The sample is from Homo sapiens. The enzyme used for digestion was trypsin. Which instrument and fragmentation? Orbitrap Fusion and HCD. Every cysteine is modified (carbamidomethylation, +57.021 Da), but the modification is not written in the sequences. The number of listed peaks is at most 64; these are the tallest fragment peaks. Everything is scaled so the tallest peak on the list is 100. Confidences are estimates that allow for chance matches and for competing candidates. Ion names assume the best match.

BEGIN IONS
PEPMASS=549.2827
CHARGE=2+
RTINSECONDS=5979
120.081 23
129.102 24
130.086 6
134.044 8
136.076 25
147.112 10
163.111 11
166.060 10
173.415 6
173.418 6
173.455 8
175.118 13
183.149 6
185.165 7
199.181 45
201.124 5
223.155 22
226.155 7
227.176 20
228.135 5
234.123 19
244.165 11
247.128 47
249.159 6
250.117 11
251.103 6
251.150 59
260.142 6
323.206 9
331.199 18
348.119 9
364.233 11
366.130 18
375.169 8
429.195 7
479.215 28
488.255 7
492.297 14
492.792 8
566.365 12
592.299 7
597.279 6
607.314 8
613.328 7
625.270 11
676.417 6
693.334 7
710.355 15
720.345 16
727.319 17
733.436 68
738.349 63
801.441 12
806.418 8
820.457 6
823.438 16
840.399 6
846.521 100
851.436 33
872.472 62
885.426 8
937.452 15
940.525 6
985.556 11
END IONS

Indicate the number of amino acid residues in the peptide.
It has 9 residues.

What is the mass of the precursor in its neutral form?
Applying (m/z − 1.00728) × 2 yields 1096.551 Da.

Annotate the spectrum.
134.044 = y1 +D | 247.128 = y2 +L | 260.142 = b2 +MK | 375.169 = b3 +D | 625.270 = b5 +SY | 738.349 = b6 +L | 851.436 = b7 +I | 720.345 = b6-H2O | 710.355 = a6 | 823.438 = a7 | 136.076 = imm. Y

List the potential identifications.
1. MKDSYLILD, 0.99

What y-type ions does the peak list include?
y1 and y2.

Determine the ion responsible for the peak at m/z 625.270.
Peak m/z 625.270 -> b5: the first 5 residues (MKDSY), charge 1+.